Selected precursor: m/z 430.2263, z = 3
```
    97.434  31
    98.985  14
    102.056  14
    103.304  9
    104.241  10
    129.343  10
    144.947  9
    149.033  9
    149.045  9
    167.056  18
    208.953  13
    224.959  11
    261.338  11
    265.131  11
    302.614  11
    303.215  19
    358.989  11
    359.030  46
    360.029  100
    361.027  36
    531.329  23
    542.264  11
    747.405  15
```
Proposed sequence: REGAQSEVEKR
P(correct): 0.90
Mods: none
Theoretical neutral mass: 1287.6531 Da
Explained intensity: 18%
Backbone bonds with an ion: 3 of 10
Protein: ATPase family gene 2 protein homolog A (Afg2a, Q3UMC0)
Taxon: Mus musculus
Residues whose order the peaks leave open: R1-Q5, S6-E7, V8-E9, K10-R11
Peaks accounted for:
imm E	102.056
y_2	303.215
y_4	531.329
b_5	542.264
y_6	747.405

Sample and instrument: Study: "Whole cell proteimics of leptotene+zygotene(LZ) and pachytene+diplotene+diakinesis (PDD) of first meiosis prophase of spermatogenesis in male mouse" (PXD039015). Organism: Mus musculus. The proteins were cleaved with trypsin. Recorded with HCD fragmentation (instrument: Q Exactive Plus).